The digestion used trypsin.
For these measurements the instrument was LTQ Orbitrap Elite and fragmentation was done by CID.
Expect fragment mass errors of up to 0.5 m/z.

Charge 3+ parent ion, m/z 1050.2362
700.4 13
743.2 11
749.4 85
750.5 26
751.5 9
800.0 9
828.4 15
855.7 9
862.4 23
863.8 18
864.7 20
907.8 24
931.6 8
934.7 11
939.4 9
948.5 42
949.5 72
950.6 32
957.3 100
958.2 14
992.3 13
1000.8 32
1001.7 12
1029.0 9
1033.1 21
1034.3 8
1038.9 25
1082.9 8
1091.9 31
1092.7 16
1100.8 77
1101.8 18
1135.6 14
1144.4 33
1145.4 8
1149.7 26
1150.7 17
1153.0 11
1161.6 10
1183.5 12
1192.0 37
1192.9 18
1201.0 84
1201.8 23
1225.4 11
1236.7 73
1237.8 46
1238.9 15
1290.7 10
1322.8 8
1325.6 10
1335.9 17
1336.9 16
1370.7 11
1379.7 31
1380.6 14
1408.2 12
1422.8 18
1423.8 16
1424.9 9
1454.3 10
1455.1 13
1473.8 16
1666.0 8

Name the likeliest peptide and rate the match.
LKEEAEKTKINLSNQSVSTVSLPFLGMGK
Est. probability: 99%

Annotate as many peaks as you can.
y7+ (749.4), y8+ (862.4), y9+ (949.5), y11+ (1149.7), y12+ (1236.7), y14+ (1422.8), y22++ (1161.6), y23++ (1225.4), y27++ (1454.3), b6+ (700.4), b7+ (828.4), b13++ (743.2), b14++ (800.0), b16++ (907.8), b17++ (957.3), b18++ (1000.8), b20++ (1100.8), b21++ (1144.4), b22++ (1201.0), b24++ (1322.8), b25++ (1379.7), b27++ (1473.8), y9-H2O+ (931.6), y7+ M+1 (750.5), y9+ M+1 (950.6), y11+ M+1 (1150.7), y12+ M+1 (1237.8), y14+ M+1 (1423.8)

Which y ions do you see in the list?
y7, y8, y9, y11, y12, y14, y22, y23 and y27.

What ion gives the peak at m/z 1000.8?
m/z 1000.8, ion b18++, the first 18 residues (LKEEAEKTKINLSNQSVS), charge 2+.

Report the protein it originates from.
Chaperone protein DnaK (dnaK, Q4AAR4, Mesomycoplasma hyopneumoniae), residues 234 to 262.

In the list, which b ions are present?
b6, b7, b13, b14, b16, b17, b18, b20, b21, b22, b24, b25 and b27.